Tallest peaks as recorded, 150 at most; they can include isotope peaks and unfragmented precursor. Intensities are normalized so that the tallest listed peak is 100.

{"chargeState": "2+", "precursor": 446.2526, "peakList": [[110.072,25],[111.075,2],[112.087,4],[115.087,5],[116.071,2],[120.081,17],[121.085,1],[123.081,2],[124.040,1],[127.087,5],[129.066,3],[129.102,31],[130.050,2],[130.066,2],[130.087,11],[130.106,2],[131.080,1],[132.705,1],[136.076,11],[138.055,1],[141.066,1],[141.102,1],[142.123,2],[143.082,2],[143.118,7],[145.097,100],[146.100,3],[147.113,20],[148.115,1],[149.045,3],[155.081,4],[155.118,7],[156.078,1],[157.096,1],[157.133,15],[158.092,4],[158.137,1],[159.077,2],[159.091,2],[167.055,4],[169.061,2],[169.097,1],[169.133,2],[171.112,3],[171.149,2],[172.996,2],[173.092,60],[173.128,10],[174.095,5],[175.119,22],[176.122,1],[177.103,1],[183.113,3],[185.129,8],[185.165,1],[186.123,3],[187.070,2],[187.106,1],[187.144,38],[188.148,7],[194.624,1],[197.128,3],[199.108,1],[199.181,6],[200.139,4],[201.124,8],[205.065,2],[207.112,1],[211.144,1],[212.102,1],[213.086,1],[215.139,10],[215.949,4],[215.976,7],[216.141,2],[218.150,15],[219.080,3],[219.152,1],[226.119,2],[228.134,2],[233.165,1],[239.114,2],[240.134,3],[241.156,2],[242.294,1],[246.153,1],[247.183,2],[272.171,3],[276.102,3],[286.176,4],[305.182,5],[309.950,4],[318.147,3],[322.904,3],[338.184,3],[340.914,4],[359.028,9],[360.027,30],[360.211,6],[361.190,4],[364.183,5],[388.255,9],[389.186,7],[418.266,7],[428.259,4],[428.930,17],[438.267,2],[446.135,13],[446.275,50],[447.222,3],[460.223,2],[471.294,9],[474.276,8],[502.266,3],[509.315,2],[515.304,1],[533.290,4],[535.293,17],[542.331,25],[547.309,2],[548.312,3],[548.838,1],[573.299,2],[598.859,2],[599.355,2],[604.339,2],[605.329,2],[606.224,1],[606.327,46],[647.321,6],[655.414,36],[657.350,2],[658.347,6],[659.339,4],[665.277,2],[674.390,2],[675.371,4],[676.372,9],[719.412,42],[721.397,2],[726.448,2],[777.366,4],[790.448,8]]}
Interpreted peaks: y1 +K = 147.11, y2 +A = 218.15, y4 +GI = 388.26, y5 +M(+15.99) = 535.29, y6 +A = 606.33, y7 +L = 719.41, y7^2 = 360.21, y8 +A = 790.45, b2 +TA = 173.09, b3 +L = 286.18, y1-18 = 129.10, y1-17 = 130.09, y2-18 = 200.14, y2-17 = 201.12, y5-64 = 471.29, y6-64 = 542.33, y7-64 = 655.41, y8-64 = 726.45, b2-18 = 155.08, a2 = 145.10, internal AM(+15.99)G = 276.10, internal M(+15.99)GI = 318.15, internal LAM(+15.99)G = 389.19, a2+i = 146.10, y1+i = 148.12, b2+i = 174.10, y2+i = 219.15
Proposed peptide: TALAM(+15.99)GIAK
Confidence in the match: 0.99
Theoretical neutral mass: 890.4895 Da
Precursor mass error: +1.2 ppm
Backbone bonds with an ion: 7 of 8
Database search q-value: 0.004
Protein's organism: Brachypodium distachyon
Observed mass: 890.491 Da

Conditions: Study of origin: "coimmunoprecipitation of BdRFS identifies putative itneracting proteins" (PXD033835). The sample was taken from Brachypodium distachyon. Sample conditions: material: leaf; health: healthy; extract: co-immunoprecipitation eluate, in-gel trypsin digest. Protein cleavage by trypsin. Instrument = Q Exactive HF. Where isotope peaks gave a fragment's charge, it was converted to its singly charged m/z.